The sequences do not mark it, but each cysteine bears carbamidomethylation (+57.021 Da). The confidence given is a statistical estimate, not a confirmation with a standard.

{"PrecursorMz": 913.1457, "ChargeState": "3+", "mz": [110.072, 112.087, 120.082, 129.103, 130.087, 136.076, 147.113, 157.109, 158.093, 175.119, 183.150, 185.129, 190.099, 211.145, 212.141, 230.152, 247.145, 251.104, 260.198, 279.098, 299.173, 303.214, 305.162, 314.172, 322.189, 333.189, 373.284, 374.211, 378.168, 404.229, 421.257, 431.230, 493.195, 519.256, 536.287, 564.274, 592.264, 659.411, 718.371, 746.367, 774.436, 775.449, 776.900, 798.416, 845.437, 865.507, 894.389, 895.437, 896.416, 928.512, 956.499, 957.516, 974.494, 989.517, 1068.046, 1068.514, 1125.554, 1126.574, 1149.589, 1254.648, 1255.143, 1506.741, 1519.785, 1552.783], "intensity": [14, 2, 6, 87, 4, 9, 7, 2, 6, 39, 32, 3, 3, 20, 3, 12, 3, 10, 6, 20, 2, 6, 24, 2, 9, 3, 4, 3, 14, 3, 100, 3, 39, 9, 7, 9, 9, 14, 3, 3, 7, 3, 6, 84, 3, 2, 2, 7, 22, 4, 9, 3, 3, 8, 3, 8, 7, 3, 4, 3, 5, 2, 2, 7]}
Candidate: TKPIYGLQFHPEVTHSQN[Deamidated]GTQLLK
Est. probability: 0.98
PTMs: deamidation on N18; Chemical formula: C124H193N33O37; Error: -3.0 ppm; Explained intensity: 29%; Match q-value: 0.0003; Protein match: GMP synthase [glutamine-hydrolyzing] (gua-3, Q7S4T9); Location: 176-199; Protein's organism: Neurospora crassa; Neutral mass: 2736.415 Da; Order not fixed by the main ion series: T1-K2, P3-I4, G6-F9, P11-T14, S16-Q17, T20-Q21
Assignments:
147.113,y1+
260.198,y2+
373.284,y3+
659.411,y6+
774.436,y7+
989.517,y9+
1126.574,y10+
1552.783,y14+
776.900,y14++
845.437,y15++
1068.046,y19++
1149.589,y20++
1254.648,y22++
230.152,b2+
1068.514,b19++
129.103,y1-H2O+
130.087,y1-NH3+
974.494,y17-NH3++
212.141,b2-H2O+
110.072,imm(H)
120.082,imm(F)
136.076,imm(Y)
1255.143,y22++ M+1

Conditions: The analysed material came from Neurospora crassa. Sample conditions: strain: FGSC 2489; genotype: wild type; medium: Vogel's salts, pre-grown on 2% sucrose; treatment: cellobiose; dose: 0.5%; time: 2 minute. enzyme=trypsin. Analysis was carried out on Q Exactive.